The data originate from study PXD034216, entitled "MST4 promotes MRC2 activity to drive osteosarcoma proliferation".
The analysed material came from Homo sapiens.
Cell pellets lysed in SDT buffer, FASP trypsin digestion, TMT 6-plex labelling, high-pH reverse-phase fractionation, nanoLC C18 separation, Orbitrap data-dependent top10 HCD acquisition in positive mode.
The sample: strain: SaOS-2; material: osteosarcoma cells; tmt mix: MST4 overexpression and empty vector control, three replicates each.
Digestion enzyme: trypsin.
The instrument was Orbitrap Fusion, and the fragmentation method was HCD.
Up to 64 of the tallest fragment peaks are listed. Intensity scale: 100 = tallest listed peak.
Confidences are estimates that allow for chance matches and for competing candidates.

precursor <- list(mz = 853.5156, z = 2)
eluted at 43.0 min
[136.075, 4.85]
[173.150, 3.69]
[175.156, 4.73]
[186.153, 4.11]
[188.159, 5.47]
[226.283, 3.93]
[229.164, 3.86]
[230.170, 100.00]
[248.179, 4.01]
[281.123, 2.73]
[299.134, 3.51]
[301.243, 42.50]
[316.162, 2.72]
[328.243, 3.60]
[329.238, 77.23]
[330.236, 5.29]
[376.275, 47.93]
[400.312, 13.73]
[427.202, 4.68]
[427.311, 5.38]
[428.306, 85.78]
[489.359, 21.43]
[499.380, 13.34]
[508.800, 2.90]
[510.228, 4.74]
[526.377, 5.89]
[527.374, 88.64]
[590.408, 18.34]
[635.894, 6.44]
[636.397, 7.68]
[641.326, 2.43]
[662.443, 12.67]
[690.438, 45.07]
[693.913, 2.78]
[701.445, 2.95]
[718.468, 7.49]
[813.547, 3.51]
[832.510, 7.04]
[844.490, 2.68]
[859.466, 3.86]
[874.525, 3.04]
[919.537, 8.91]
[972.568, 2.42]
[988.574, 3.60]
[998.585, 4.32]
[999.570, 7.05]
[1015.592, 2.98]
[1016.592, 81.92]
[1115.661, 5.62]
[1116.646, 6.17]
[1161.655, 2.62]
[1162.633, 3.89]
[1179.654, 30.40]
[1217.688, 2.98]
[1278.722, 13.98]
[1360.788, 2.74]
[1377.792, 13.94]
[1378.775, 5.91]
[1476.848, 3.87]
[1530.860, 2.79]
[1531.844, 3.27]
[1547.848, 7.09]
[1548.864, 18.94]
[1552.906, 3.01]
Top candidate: [TMT6plex]-VVVYPSNQTLK[TMT6plex]
Confidence: 0.99
Molecular formula: C73[13C]8H134N16[15N]2O21; Theoretical neutral mass: 1705.0180 Da; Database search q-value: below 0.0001
Fragment annotation: Y immonium 136.08, whole tag 230.17, int. PSN-H2O 281.12, int. PSN 299.13, a(1) 301.24, b(1) 329.24, y(1) 376.28, a(2) 400.31, b(2) 428.31, y(2) 489.36, a(3) 499.38, y(7)^2 508.80, b(3) 527.37, y(3) 590.41, int. PSNQTL 641.33, a(4) 662.44, b(4) 690.44, y(4)-NH3 701.45, y(4) 718.47, y(5) 832.51, b(6) 874.53, y(6) 919.54, b(7) 988.57, y(7)-H2O 998.59, y(7)-NH3 999.57, y(7) 1016.59, y(8)-H2O 1161.66, y(8)-NH3 1162.63, y(8) 1179.65, y(9) 1278.72, y(10) 1377.79